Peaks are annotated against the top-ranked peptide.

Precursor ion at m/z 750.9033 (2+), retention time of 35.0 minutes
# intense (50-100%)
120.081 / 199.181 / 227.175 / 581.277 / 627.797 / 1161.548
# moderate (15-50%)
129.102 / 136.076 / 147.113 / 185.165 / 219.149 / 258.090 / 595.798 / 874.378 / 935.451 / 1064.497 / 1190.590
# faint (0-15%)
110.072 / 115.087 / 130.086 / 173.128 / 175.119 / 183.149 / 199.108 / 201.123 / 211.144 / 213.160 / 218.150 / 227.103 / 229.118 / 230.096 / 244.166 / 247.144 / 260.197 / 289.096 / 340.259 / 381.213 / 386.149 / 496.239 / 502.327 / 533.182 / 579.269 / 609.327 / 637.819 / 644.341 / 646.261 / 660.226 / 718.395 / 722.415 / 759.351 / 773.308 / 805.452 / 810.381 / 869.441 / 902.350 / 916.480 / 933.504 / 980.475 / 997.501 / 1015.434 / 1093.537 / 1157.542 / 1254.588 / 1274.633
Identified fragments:
227.175,b2
199.181,a2
1161.548,y10
581.277,y10++
129.102,y1-H2O
147.113,y1
935.451,y8
1064.497,y9
260.197,y2
637.819,y11++
227.103,internal PE
130.086,y1-NH3
1274.633,y11
199.108,internal PE-CO
660.226,internal PEGC(cam)TD
201.123,internal DI-CO
183.149,internal LP-CO
502.327,y4
340.259,b3
229.118,internal DI
211.144,internal LP
718.395,y6
Sequences that fit:
#1 IILPEGC(cam)TDIELK (99%)
Modified residues: carbamidomethylation on C7
Elemental formula: C66H113N15O22S
Calculated mass: 1499.7905 Da
Mass error: +1.0 ppm
Intensity explained: 50%
Cleavages seen: 8 of 12
Measured neutral mass: 1499.792 Da
Residues whose order the peaks leave open: G6-C7, T8-D9, I10-E11
Probable second peptide in the scan: FVPC(cam)QM(ox)LLDYAK (2+), giving y2 218.150, b2 247.144, y3 381.213, y4 496.239, y5 609.327, y7 869.441, y8 997.501, y10 1254.588

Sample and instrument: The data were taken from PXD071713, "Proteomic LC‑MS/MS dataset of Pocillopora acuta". The biological material was derived from Pocillopora acuta. Conditions of this sample: material: whole larvae (pool of 10); time: stage 4 settler. Protease used: trypsin. Spectra from Q Exactive HF, fragmentation method HCD.